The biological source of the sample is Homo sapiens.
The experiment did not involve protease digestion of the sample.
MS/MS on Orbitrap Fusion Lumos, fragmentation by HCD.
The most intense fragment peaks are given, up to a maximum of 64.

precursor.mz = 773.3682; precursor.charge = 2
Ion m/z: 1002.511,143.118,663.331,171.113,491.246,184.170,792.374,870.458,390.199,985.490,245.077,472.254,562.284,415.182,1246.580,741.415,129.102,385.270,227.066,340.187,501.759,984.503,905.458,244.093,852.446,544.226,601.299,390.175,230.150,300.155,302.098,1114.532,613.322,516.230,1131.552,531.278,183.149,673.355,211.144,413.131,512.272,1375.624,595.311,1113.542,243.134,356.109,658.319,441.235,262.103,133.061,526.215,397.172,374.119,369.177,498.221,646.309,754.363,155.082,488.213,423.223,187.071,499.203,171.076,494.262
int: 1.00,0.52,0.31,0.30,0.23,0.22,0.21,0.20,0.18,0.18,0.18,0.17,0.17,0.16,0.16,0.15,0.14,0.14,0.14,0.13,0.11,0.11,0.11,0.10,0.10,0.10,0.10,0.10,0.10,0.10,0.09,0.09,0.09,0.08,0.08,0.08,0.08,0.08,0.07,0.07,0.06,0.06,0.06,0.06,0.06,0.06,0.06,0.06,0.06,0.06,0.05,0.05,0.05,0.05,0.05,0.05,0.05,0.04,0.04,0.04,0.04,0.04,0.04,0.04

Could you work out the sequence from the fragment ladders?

At charge 2+, a precursor m/z of 773.3682 gives a neutral mass of 1544.722 Da.

The y ladder begins at 19.018 (water plus a proton) and is read from the C-terminus:
y1 133.061: +114.043 = N
y2 262.103: +129.042 = E
y3 390.199: +128.096 = K
y4 491.246: +101.047 = T
y5 562.284: +71.038 = A
y6 663.331: +101.047 = T
y7 792.374: +129.043 = E
y8 905.458: +113.084 = L/I
y9 1002.511: +97.053 = P
y10 1131.552: +129.041 = E
y11 1246.580: +115.028 = D
y12 1375.624: +129.044 = E
Final y -> MH+: 170.11 = a gap that may be A + V, or G + L/I (this step gives no order)

The b ions, taken from the N-terminus, build up from a proton (1.007):
b2 171.113: +170.106 = a gap that may be A + V, or G + L/I (this step gives no order)
b3 300.155: +129.042 = E
b4 415.182: +115.027 = D
b5 544.226: +129.044 = E
b7 754.363: +210.137 = a gap that may be L/I + P (this step gives no order)

Putting the steps together: [170.106]EDEPLETATKEN. This is not a full sequence. Leu and Ile weigh the same, so both are written L.

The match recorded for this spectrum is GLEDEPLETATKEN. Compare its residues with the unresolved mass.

GL accounts for the 170.106 gap (calc. 170.106).
The whole peptide comes to 1544.721 Da, against 1544.722 measured.

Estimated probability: 99%
Peak annotations: 133.061 y_1, 262.103 y_2, 390.199 y_3, 491.246 y_4, 562.284 y_5, 663.331 y_6, 792.374 y_7, 905.458 y_8, 1002.511 y_9, 501.759 y_9 2+, 1131.552 y_10, 1246.580 y_11, 1375.624 y_12, 171.113 b_2, 300.155 b_3, 415.182 b_4, 544.226 b_5, 754.363 b_7, 244.093 y_2-H2O, 245.077 y_2-NH3, 646.309 y_6-NH3, 984.503 y_9-H2O, 985.490 y_9-NH3, 1113.542 y_10-H2O, 1114.532 y_10-NH3, 397.172 b_4-H2O, 526.215 b_5-H2O, 143.118 a_2, 516.230 a_5, 183.149 int. PL-CO, 211.144 int. PL, 230.150 int. TK, 243.134 int. LE, 340.187 int. EPL, 356.109 int. EDE-H2O, 374.119 int. EDE, 441.235 int. PLET, 512.272 int. PLETA, 613.322 int. PLETAT